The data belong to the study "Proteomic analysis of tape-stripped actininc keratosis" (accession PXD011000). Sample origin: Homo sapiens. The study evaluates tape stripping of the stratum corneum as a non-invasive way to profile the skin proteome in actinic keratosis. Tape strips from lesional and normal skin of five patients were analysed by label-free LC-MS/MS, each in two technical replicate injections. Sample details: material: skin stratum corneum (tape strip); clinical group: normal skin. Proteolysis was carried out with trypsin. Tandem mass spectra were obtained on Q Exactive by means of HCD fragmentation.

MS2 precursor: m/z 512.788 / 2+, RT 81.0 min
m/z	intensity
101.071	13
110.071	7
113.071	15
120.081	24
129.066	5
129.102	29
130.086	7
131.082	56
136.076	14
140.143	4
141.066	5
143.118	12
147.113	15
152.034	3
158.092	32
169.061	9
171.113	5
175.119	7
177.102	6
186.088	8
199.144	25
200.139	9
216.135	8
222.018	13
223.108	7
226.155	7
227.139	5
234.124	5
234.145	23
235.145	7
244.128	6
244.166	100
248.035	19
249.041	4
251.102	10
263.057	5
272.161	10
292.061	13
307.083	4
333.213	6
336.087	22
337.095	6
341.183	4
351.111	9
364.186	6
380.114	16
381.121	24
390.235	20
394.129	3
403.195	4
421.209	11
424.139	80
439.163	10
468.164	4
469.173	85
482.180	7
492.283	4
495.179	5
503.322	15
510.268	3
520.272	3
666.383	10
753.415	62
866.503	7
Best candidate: [+57.0215]-TLSYIGVSK (confidence 0.85)
Molecular formula: C46H77N11O15
Monoisotopic mass: 1023.5601 Da
Share of listed intensity explained: 42%
Cleavages seen: 8 of 8
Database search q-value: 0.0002
Neutral mass: 1023.561 Da
Residues whose order the peaks leave open: none
Fragment assignments: y1-H2O (129.102), y1-NH3 (130.086), a1 (131.082), Y immonium (136.076), y1 (147.113), y2-H2O (216.135), y2 (234.145), GVS internal (244.128), a2 (244.166), b2 (272.161), y3 (333.213), b3-H2O (341.183), LSY internal (364.186), y4 (390.235), SYIG internal (421.209), y5 (503.322), y6 (666.383), y7 (753.415), y8 (866.503)